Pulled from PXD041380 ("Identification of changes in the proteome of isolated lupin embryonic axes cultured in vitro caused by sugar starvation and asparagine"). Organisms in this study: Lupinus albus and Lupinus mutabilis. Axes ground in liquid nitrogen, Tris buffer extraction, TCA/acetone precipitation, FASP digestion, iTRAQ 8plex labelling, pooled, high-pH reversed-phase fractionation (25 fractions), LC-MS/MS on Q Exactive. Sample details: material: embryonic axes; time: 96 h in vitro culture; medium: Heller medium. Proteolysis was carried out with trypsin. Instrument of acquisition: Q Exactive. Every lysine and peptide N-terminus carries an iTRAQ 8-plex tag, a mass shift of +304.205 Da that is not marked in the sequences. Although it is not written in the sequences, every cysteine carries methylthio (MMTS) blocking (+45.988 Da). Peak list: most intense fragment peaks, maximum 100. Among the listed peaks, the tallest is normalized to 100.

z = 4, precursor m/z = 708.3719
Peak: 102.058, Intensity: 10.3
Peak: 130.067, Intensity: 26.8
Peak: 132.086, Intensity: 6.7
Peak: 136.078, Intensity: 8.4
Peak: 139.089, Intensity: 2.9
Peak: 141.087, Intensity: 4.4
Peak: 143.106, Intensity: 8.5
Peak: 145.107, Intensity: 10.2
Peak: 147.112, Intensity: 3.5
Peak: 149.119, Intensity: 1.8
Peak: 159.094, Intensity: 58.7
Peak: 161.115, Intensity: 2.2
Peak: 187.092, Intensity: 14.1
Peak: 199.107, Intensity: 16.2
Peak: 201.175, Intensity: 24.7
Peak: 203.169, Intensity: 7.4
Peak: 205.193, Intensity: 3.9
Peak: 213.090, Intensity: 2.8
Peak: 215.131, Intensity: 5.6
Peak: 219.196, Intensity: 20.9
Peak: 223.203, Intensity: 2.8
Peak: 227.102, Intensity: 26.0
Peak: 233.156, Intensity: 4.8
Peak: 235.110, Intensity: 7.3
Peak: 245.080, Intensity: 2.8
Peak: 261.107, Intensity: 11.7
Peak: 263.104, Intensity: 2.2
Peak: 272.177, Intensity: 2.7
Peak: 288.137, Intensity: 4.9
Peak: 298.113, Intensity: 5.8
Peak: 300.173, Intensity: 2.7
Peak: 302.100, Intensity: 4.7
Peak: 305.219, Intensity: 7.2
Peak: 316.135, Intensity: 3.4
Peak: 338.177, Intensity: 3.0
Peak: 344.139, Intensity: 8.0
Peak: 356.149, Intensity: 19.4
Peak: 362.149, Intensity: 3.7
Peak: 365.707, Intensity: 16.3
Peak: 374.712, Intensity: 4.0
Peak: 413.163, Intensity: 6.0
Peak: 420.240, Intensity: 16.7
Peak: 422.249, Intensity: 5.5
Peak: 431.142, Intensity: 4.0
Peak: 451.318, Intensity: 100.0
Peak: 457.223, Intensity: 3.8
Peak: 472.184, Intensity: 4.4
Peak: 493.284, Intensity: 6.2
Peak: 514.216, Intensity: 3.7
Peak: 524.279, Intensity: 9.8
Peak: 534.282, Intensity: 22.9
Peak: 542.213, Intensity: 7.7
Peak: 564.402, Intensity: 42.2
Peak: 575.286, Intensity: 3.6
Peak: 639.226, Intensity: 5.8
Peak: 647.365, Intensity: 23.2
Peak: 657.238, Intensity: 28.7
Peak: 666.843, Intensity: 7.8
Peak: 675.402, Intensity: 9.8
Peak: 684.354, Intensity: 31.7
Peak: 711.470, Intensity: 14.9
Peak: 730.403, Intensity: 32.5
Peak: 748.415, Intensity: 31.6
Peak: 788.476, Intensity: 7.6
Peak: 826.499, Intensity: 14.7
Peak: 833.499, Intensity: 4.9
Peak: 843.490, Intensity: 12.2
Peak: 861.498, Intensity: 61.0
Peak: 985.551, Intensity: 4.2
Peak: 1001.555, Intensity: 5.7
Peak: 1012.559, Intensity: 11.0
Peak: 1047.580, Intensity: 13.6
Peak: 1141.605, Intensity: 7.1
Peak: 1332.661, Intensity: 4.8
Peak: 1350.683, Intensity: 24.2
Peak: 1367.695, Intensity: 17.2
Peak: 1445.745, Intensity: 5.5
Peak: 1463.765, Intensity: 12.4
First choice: DNLTLWTSDIPEEGEDFLK
Assignment confidence: 0.99
Monoisotopic mass: 2829.4534 Da | Precursor error: +1.8 ppm | Explained intensity: 64% | Protein: 14-3-3 domain-containing protein (LLUT_LOCUS29986, A0AAV1Y4G5) | Neutral mass: 2829.458 Da
Peak assignments: y(1)+ = 451.32, y(2)+ = 564.40, y(3)+ = 711.47, y(4)+ = 826.50, y(6)+ = 1012.56, y(7)+ = 1141.61, y(9)+ = 1367.70, y(9)++ = 684.35, b(1)+ = 420.24, b(2)+ = 534.28, b(3)+ = 647.37, b(4)+ = 748.42, b(5)+ = 861.50, b(6)+ = 1047.58, b(9)+ = 1350.68, b(10)+ = 1463.77, b(4)-H2O+ = 730.40, b(5)-H2O+ = 843.49, b(10)-H2O+ = 1445.75, a(5)+ = 833.50, int(PE-CO) = 199.11, int(PE) = 227.10, int(DF-CO) = 235.11, int(DF) = 263.10, int(LW-CO) = 272.18, int(LW) = 300.17, int(GED) = 302.10, int(EGED) = 431.14, int(PEEGED) = 657.24, W immonium = 159.09